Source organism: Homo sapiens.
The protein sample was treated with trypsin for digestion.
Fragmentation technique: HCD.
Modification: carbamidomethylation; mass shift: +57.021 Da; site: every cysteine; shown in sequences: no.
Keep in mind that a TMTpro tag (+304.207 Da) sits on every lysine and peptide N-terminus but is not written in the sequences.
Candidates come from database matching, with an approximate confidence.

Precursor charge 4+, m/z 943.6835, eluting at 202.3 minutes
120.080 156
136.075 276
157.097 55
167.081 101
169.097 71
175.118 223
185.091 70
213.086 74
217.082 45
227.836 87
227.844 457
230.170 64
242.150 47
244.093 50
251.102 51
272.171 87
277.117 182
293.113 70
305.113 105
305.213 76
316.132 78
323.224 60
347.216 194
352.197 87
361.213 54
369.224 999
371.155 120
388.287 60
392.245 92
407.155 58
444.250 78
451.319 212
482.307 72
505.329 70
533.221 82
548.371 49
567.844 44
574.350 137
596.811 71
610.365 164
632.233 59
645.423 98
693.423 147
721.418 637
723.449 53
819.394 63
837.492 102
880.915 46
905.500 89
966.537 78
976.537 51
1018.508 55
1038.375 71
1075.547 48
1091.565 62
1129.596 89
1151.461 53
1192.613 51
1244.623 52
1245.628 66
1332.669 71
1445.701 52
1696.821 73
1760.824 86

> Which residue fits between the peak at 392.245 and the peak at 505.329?
It works out to 113.084, which fits leucine or isoleucine (L/I) (residue mass 113.084).

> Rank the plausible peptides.
SIS(+79.97)FPSADTSDYENIPAM(+15.99)NSDYENIQIPPR
Confidence in the match: 99%
Runners-up: nothing close

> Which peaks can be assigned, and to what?
y3 (369.224), b4-H3PO4 (721.418), imm. Y (136.075), y1 (175.118), y5 (610.365), imm. F (120.080), b3-H3PO4 (574.350), PSAD internal (371.155), y7 (837.492), PS-H2O internal (167.081), b1 (392.245), b6-H3PO4 (905.500), y9 (1129.596), y2 (272.171), y3-NH3 (352.197), y15 (1760.824), PAM(+15.99) internal (316.132), y8 (966.537), tag ion (305.213), y15-CH4SO (1696.821), y4 (482.307), PA internal (169.097), b2 (505.329), PS internal (185.091), YE internal (293.113), y10 isotope (1245.628), b4 (819.394), b8-H3PO4 (1091.565), PAM(+15.99)NSD internal (632.233), YEN internal (407.155), PS-CO internal (157.097), y6 (723.449), y12 (1445.701), y10 (1244.623), b9-H3PO4 (1192.613), b7-H3PO4 (976.537), EN internal (244.093), IQ internal (242.150), y15^2+ (880.915), DT internal (217.082)